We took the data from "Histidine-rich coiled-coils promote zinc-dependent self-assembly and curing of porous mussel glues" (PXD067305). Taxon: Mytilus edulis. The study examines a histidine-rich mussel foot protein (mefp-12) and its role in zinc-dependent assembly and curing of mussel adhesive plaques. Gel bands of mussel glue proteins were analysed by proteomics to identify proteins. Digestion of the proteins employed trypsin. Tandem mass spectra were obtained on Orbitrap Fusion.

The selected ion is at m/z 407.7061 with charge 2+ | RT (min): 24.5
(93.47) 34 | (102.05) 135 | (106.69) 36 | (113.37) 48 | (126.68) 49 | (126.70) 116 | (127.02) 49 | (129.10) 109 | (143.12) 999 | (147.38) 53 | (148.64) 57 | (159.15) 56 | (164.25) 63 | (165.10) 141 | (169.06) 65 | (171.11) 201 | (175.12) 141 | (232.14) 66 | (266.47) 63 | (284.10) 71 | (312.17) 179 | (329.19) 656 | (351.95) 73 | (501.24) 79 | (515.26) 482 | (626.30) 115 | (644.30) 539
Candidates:
1) GLEGEPGR (confidence 0.99)
Modified residues: none
Molecular formula: C33H55N11O13
Monoisotopic mass: 813.3981 Da
Error: -0.5 ppm
Matched intensity: 75%
Backbone bonds with an ion: 5 of 7
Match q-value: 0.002
Measured neutral mass: 813.398 Da
Residues the ladder does not order: G1-L2, G4-E5
Labelled peaks:
imm(E)	102.05
a2	143.12
b2	171.11
y1	175.12
y2	232.14
y3-NH3	312.17
y3	329.19
y5	515.26
y6-H2O	626.30
y6	644.30